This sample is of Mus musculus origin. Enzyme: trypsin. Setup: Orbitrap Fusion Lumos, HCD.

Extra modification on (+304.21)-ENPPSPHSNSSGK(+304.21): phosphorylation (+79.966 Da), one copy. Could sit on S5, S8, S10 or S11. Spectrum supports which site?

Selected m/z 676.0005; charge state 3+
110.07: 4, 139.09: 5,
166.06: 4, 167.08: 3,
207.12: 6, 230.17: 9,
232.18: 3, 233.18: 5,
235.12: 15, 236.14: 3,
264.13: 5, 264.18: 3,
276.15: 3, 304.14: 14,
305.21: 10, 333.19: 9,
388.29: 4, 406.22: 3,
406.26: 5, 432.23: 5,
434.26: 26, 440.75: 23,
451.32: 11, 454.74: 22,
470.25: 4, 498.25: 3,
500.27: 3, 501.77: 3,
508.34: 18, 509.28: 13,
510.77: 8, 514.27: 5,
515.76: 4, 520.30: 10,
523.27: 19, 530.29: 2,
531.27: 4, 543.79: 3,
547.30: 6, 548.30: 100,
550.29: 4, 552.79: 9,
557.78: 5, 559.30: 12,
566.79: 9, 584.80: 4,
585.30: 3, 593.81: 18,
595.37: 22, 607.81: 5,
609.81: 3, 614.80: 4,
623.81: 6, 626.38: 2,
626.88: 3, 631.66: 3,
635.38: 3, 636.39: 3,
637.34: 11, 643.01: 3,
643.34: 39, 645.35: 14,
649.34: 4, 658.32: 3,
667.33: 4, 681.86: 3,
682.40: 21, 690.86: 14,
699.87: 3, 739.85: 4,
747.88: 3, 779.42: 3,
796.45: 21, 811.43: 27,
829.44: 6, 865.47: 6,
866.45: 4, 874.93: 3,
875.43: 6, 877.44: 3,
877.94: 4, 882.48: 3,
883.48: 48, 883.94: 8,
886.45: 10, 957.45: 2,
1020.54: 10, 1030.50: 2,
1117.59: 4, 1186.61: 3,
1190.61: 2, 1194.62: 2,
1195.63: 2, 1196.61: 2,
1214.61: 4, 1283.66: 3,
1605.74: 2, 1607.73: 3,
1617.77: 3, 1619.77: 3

For y8++ at 559.30, y6 at 883.48 and y7 at 1020.54, S5 gives a match and placement on S8 gives none. On the basis of y4 at 682.40, y5 at 796.45 and y6 at 883.48, the site that fits is S5, not S10. The ions y3 at 595.37, y4 at 682.40 and y6 at 883.48 fit S5 and not S11. The peptide is (+304.21)-ENPPS(+79.97)PHSNSSGK(+304.21), with the modification on S5.

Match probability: 99%
What each peak is: 110.07: Imm-H; 207.12: int. PH-CO; 235.12: int. PH; 305.21: cleaved tag; 333.19: y4-NH3++; 406.26: a1; 434.26: b1; 451.32: y1; 501.77: y7-H2O++; 508.34: y2; 510.77: y7++; 520.30: a2; 523.27: b7-H3PO4++; 530.29: b2-H2O; 531.27: b2-NH3; 548.30: b2; 550.29: y8-H2O++; 559.30: y8++; 566.79: b8-H3PO4++; 593.81: y9-H3PO4++; 595.37: y3; 623.81: b9-H3PO4++; 643.34: precursor-H3PO4+++; 645.35: b3; 667.33: b10-H3PO4++; 682.40: y4; 690.86: y11-H3PO4++; 739.85: y11++; 747.88: y12-H3PO4++; 779.42: y5-NH3; 796.45: y5; 811.43: b5-H3PO4; 865.47: y6-H2O; 866.45: y6-NH3; 883.48: y6; 1020.54: y7; 1117.59: y8; 1186.61: y9-H3PO4; 1283.66: y10-H3PO4